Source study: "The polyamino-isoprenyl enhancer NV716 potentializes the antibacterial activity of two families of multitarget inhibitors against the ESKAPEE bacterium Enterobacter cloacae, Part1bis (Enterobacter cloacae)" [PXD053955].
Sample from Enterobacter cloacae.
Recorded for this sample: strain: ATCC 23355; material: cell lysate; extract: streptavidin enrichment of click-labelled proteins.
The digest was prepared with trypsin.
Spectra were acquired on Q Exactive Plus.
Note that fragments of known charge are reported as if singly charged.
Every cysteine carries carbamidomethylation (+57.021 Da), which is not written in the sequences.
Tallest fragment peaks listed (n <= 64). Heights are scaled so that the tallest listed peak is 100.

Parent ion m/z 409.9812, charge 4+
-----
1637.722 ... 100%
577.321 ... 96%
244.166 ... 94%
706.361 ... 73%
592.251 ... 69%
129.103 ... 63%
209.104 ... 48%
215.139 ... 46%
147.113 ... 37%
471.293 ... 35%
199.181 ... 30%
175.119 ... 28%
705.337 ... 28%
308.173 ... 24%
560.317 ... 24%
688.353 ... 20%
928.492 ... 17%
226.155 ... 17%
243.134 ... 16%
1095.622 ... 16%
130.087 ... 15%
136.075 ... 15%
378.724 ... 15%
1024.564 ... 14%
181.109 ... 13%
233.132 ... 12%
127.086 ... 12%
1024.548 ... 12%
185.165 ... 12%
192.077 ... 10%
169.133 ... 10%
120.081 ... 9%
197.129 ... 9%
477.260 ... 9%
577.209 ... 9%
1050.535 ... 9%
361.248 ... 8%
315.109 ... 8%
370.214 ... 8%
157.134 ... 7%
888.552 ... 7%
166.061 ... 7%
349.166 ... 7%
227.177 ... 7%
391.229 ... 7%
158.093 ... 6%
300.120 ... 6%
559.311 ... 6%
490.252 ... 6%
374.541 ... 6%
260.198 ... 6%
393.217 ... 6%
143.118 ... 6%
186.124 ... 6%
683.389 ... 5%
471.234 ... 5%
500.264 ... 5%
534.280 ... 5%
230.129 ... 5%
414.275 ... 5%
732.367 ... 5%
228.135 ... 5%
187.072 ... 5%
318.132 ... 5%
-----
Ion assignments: 129.103: y1-H2O, 130.087: y1-NH3, 147.113: y1, 181.109: a2, 209.104: b2, 226.155: y2-H2O, 228.135: internal GGL, 244.166: y2, 308.173: b3, 414.275: y4, 471.293: y5, 477.260: b8++, 534.280: b9++, 1050.535: b9-NH3
Assignment: AHVIK[+43.0058]SHHNVGGLPK (fair)